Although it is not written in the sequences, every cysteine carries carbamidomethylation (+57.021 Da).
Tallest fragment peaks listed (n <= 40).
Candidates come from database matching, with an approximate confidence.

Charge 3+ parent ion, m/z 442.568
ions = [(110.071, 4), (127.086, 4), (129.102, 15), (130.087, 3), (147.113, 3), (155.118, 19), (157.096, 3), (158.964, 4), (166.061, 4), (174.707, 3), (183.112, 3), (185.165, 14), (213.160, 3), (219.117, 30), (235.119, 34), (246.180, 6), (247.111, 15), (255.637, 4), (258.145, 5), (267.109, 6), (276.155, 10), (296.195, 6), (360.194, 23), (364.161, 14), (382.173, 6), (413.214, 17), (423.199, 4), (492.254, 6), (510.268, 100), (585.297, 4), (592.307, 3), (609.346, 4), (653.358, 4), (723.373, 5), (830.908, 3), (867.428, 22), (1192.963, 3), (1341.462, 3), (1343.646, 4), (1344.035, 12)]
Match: M[Oxidation]VLVGSGGVPHEK
Probability: 99%
Competing matches: none in contention
Elemental formula: C57H96N16O18S
Backbone bonds with an ion: 8 of 12
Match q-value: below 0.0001
Protein: mitochondrial processing peptidase (BJF96_g809, A0A2J8CFV5)
Protein positions: 220-232
Neutral mass: 1324.682 Da
Peak annotations: {"y1+": 147.11, "y2+": 276.16, "y3+": 413.21, "y4+": 510.27, "y4++": 255.64, "y7+": 723.37, "y9+": 867.43, "b2+": 247.11, "b3+": 360.19, "y1-H2O+": 129.10, "y1-NH3+": 130.09, "y2-H2O+": 258.15, "y4-H2O+": 492.25, "y5-NH3+": 592.31, "b2-CH4SO+": 183.11, "b3-CH4SO+": 296.20, "b8-CH4SO+": 653.36, "a2+": 219.12, "VG internal": 157.10, "VL-CO internal": 185.17, "VL internal": 213.16, "PH internal": 235.12, "HE internal": 267.11, "PHE internal": 364.16, "imm H": 110.07}

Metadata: The sample derives from Verticillium dahliae JR2. Experimental condition: strain: JR2; material: mycelium; medium: potato dextrose medium; time: 72 h growth; extract: GFP-Trap affinity pull-down. enzyme=trypsin. Mass spectrometer: Q Exactive HF. Fragments with a clear isotope pattern were recalculated as singly charged ions.